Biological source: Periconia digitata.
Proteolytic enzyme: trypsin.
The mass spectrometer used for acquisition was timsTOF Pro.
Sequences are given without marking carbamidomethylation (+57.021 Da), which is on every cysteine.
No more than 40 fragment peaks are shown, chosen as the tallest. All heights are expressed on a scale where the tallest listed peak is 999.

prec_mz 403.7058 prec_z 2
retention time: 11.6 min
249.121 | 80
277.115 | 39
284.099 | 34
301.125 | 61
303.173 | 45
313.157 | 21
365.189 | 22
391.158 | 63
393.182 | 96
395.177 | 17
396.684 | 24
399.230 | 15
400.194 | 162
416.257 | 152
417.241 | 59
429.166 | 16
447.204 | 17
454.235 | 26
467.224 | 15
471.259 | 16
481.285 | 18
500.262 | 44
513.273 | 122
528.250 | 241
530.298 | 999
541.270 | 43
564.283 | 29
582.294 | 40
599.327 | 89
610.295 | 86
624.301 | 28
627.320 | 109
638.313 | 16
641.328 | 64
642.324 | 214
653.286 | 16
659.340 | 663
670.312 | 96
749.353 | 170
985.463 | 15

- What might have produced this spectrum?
  FENLGAR, almost certain

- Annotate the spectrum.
  530.298 -> y5, 659.340 -> y6, 416.257 -> y4, 513.273 -> y5-NH3, 249.121 -> a2, 641.328 -> y6-H2O, 391.158 -> b3, 303.173 -> y3, 277.115 -> b2, 399.230 -> y4-NH3

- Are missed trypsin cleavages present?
  Count: 0.

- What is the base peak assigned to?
  Ion: y5. m/z: 530.298. Corresponds to the last 5 residues (NLGAR), charge 1+.

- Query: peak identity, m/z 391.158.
  The ion at m/z 391.158 is b3, corresponding to the first 3 residues (FEN), charge 1+.